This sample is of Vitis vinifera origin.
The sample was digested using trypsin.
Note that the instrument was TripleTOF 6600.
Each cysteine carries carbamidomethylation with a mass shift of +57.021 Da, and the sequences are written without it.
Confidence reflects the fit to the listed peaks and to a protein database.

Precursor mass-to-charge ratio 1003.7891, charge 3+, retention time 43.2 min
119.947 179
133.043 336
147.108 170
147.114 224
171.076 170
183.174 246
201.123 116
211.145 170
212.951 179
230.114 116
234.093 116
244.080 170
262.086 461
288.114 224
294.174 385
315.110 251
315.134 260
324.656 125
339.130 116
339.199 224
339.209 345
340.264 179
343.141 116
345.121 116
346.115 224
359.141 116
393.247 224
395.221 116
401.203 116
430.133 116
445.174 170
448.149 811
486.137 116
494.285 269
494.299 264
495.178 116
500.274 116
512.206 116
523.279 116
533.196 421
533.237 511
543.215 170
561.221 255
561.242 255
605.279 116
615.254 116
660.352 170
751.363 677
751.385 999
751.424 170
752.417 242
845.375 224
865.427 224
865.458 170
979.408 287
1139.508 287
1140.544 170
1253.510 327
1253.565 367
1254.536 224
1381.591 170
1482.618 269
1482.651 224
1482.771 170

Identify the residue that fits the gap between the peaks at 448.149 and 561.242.
The gap amounts to 113.093; the matching residue is leucine or isoleucine (L/I) at residue mass 113.084.

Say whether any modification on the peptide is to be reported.
Negative.

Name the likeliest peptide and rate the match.
CTADIVGQCPSPLQTQGGCNNPCTVFK, 0.99

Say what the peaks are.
{"a1+": 133.043, "y1+": 147.114, "int TV": 201.123, "int PL": 211.145, "int QT": 230.114, "a2+": 234.093, "b2-H2O+": 244.080, "b2+": 262.086, "y2+": 294.174, "b3-H2O+": 315.110, "int PLQ": 339.199, "int CPS": 345.121, "int GQC": 346.115, "int PCT": 359.141, "y3+": 393.247, "int TADI": 401.203, "b4-H2O+": 430.133, "b4+": 448.149, "y4+": 494.299, "a5+": 533.237, "b5-H2O+": 543.215, "b5+": 561.242, "int PCTVF": 605.279, "y6+": 751.385, "b8+": 845.375, "y7+": 865.427, "y9+": 1139.508, "y11+": 1253.565, "y12+": 1381.591, "y13+": 1482.651}

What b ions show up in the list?
b2, b4, b5 and b8.

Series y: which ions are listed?
y1, y2, y3, y4, y6, y7, y9, y11, y12 and y13.

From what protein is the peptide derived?
Thaumatin-like protein (VitviT2T_002049, A0ABY9BHT7), residues 146 to 172; it is shared, with other genes numbering 1.

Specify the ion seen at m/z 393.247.
The ion y3+ gives the peak at m/z 393.247; it corresponds to the last 3 residues (VFK), charge 1+.